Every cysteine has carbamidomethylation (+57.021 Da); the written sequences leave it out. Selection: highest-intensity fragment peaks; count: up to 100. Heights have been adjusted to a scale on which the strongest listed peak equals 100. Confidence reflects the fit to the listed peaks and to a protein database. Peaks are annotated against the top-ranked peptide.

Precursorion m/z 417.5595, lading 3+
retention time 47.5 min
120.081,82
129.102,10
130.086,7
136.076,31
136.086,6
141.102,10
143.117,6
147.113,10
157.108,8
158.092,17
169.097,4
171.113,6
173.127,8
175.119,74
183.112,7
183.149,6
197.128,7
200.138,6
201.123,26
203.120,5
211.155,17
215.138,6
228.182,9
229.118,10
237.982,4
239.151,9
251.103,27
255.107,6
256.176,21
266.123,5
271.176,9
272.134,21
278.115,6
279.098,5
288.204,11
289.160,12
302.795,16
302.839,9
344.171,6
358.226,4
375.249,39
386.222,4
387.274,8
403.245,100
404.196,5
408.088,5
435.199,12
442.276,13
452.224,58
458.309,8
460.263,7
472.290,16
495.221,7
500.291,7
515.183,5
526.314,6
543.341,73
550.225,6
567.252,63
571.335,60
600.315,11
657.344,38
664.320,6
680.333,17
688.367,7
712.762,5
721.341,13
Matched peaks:
  175.119 y1 +R
  289.160 y2 +N
  452.224 y3 +Y
  567.252 y4 +D
  680.333 y5 +I
  256.176 b2 +RV
  403.245 b3 +F
  500.291 b4 +P
  571.335 b5 +A
  157.108 y1-H2O
  158.092 y1-NH3
  272.134 y2-NH3
  435.199 y3-NH3
  550.225 y4-NH3
  239.151 b2-NH3
  120.081 b2-NH3++
  386.222 b3-NH3
  228.182 a2
  375.249 a3
  543.341 a5
  141.102 int. PA-CO
  169.097 int. PA
  201.123 int. ID-CO
  229.118 int. ID
  251.103 int. DY-CO
  278.115 int. YN
  279.098 int. DY
  136.076 immonium Y
Candidate peptides: {"RVFPAIDYNR": "99%"}
Mods: none
Molecular formula: C57H87N17O15
Calculated monoisotopic mass: 1249.6568 Da
Bond coverage: 8 of 9
Source protein: Transcription termination factor Rho (rho, B4F1V5)
Position in protein: 353-362
Protein's organism: Proteus mirabilis

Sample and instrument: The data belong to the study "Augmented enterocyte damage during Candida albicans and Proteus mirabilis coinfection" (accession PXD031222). The study's record names Candida albicans and Proteus mirabilis HI4320. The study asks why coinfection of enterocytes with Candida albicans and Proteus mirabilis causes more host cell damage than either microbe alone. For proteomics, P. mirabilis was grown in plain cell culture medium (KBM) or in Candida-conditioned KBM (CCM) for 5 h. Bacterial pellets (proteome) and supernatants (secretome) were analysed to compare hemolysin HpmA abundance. The sample: strain: HI4320; medium: KBM cell culture medium; treatment: none (unconditioned medium); time: 5 h. Peptides were generated by digestion with trypsin. The instrument used was Q Exactive HF.